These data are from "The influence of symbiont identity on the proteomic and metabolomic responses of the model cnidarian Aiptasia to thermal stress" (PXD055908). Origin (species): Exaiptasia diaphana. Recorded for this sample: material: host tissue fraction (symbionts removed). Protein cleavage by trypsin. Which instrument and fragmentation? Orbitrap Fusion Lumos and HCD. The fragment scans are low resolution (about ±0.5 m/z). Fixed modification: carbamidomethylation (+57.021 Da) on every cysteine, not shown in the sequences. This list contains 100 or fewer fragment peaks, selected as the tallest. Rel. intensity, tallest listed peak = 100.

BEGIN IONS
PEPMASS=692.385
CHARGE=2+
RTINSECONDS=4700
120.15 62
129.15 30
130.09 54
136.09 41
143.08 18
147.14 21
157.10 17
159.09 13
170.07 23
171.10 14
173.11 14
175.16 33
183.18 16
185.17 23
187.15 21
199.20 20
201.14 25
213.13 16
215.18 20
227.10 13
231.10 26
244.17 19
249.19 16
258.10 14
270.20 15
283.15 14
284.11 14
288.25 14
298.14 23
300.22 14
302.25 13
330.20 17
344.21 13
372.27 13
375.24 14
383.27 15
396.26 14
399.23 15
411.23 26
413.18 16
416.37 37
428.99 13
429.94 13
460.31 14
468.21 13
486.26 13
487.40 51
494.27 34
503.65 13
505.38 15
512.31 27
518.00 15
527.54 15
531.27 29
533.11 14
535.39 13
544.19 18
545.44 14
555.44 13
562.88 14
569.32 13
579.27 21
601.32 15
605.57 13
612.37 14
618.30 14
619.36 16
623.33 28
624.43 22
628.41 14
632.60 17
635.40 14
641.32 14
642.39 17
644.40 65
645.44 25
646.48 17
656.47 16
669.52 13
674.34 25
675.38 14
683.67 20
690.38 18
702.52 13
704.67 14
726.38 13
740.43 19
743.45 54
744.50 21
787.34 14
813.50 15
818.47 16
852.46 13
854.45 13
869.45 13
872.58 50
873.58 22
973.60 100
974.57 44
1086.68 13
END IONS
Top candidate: (pyro)-QWITEVLDKLR
Chance of being right: 0.99
Elemental formula: C64H102N16O18
Theoretical neutral mass: 1382.7558 Da
Bond coverage: 9 of 10
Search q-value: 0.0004
Source protein: CCR4-NOT transcription complex subunit 3 (A0A913YPT4)
Location: 126-136
Species: Exaiptasia diaphana
Neutral mass: 1382.755 Da
Residues the ladder does not order: Q1-W2
Fragment annotation: {"y(1)-H2O": 157.10, "immonium W": 159.09, "y(1)": 175.16, "a(2) or y(2)-H2O": 270.20, "y(2)": 288.25, "b(2)": 298.14, "y(6)^2+": 372.27, "a(3)": 383.27, "b(3)": 411.23, "y(3)": 416.37, "y(8)^2+": 487.40, "b(4)-H2O": 494.27, "b(4)": 512.31, "y(4)": 531.27, "b(5)-H2O": 623.33, "b(5)": 641.32, "y(5)": 644.40, "y(5) iso1": 645.44, "parent-H2O^2+": 683.67, "b(6)": 740.43, "y(6)": 743.45, "y(6) iso1": 744.50, "y(7)": 872.58, "y(7) iso1": 873.58, "y(8)": 973.60, "y(8) iso1": 974.57, "y(9)": 1086.68}